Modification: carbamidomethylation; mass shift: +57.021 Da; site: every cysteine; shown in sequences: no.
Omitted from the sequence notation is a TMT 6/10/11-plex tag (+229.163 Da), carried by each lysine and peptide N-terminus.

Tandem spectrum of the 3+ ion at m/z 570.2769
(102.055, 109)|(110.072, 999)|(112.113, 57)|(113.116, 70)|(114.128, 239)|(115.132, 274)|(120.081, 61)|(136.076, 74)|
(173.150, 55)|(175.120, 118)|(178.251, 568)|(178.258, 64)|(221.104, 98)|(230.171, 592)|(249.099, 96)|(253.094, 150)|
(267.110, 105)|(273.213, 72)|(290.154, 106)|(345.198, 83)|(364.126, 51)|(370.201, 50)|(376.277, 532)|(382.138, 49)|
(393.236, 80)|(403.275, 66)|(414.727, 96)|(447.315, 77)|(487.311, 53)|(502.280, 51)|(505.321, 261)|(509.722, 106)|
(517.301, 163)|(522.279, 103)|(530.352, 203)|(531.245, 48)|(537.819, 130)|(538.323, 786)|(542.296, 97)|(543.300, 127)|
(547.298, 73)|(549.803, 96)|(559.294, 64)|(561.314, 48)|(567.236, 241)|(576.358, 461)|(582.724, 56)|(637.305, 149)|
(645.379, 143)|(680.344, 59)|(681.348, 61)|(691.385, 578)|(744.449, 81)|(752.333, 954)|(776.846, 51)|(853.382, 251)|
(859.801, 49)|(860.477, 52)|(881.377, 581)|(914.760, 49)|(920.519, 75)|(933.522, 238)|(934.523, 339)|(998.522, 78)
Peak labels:
mz,ion
110.07,immonium H
752.33,b4
230.17,whole tag
881.38,b5
691.39,y4
376.28,y1
576.36,y3
505.32,y2
853.38,a5
567.24,b7++
253.09,internal HD
637.31,b3
102.06,immonium E
509.72,b6++
267.11,internal EH
522.28,b2
249.10,internal EH-H2O
414.73,y5++
393.24,b1
136.08,immonium Y
487.31,y2-H2O
364.13,internal DEH-H2O
382.14,internal DEH
Best match: YEDDEHDAEK, 99%
Mods: only the fixed ones
Calculated monoisotopic mass: 1707.7994 Da
Precursor error: +5.6 ppm
Matched intensity: 56%
Backbone bonds with an ion: 9 of 9
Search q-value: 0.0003
Stretches of unproven order: none

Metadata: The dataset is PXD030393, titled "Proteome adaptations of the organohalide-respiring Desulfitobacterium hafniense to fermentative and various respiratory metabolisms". Sample from Desulfitobacterium hafniense DCB-2. Experimental condition: strain: DCB-2; material: cells; extract: OFF-Gel peptide fraction; fraction: 01. Cleavage enzyme: trypsin. How were the spectra acquired? On Orbitrap Fusion Lumos, using HCD.